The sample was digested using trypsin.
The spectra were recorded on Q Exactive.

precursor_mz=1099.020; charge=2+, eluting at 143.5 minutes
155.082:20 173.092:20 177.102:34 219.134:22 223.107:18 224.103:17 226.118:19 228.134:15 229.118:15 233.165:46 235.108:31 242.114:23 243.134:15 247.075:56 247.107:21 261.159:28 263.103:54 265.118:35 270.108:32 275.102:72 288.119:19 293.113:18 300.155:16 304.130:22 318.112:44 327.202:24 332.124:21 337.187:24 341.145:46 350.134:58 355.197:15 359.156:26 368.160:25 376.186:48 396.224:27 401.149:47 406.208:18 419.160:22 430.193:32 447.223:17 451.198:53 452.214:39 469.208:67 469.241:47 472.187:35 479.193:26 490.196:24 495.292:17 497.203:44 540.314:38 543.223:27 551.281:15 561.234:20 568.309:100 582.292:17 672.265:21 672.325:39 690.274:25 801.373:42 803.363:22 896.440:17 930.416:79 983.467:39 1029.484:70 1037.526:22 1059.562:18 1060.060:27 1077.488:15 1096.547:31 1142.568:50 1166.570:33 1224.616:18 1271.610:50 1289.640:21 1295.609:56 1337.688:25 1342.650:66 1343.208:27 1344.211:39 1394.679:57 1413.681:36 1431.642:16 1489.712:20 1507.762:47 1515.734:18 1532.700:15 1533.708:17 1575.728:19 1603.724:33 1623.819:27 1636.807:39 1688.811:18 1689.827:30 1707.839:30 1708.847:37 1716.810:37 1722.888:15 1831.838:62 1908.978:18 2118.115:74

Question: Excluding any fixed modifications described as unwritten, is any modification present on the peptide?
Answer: No, none.

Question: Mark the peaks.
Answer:
219.134 → y2 +LS
1037.526 → y9
1166.570 → y10 +E
1295.609 → y11 +E
1394.679 → y12 +V
1507.762 → y13 +L
1636.807 → y14 +E
1707.839 → y15 +A
247.075 → b2 +MD
318.112 → b3 +A
419.160 → b4 +T
490.196 → b5 +A
561.234 → b6 +A
690.274 → b7 +E
803.363 → b8 +L
1431.642 → b13
1532.700 → b14 +T
1603.724 → b15 +A
1716.810 → b16 +L
1831.838 → b17 +D
1689.827 → y15-H2O
401.149 → b4-H2O
472.187 → b5-H2O
543.223 → b6-H2O
672.265 → b7-H2O
1575.728 → a15
1688.811 → a16
270.108 → internal DAT-H2O
288.119 → internal DAT
300.155 → internal ALD
359.156 → internal DATA
376.186 → internal LDF
447.223 → internal ALDF
1533.708 → b14 isotope
1708.847 → y15 isotope

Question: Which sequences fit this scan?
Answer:
1) MDATAAELVEERDTALDFLS: almost certain, 99%

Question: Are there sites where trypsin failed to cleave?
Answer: 1 altogether: after R12.

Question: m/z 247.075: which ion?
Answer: For m/z 247.075, the assignment is b2: the first 2 residues (MD), charge 1+.